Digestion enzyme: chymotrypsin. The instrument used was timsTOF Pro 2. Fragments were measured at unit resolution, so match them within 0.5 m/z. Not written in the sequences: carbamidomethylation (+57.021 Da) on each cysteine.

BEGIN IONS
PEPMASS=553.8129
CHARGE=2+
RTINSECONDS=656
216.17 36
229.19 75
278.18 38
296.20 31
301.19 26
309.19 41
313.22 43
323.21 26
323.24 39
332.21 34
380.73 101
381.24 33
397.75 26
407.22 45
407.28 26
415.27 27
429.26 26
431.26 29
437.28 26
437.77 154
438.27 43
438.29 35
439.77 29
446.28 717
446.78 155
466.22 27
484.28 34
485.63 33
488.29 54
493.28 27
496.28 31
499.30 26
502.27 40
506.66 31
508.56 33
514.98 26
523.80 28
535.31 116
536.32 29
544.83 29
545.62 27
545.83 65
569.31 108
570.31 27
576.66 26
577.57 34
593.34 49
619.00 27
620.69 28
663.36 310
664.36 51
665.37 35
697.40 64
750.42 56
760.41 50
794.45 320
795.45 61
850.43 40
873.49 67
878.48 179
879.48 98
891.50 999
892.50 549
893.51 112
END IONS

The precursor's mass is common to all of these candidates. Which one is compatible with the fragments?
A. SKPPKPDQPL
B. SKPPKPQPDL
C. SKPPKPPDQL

It's A: SKPPKPDQPL. b and y ions with a match: 13 for A, 9 for B and 9 for C.

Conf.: 99%
Peak assignments: [(229.19, "y2"), (569.31, "y5"), (697.40, "y6"), (794.45, "y7"), (891.50, "y8"), (446.28, "y8(2+)"), (216.17, "b2"), (313.22, "b3"), (750.42, "b7"), (878.48, "b8"), (873.49, "y8-18"), (296.20, "b3-17"), (570.31, "y5+i"), (795.45, "y7+i"), (879.48, "b8+i"), (892.50, "y8+i")]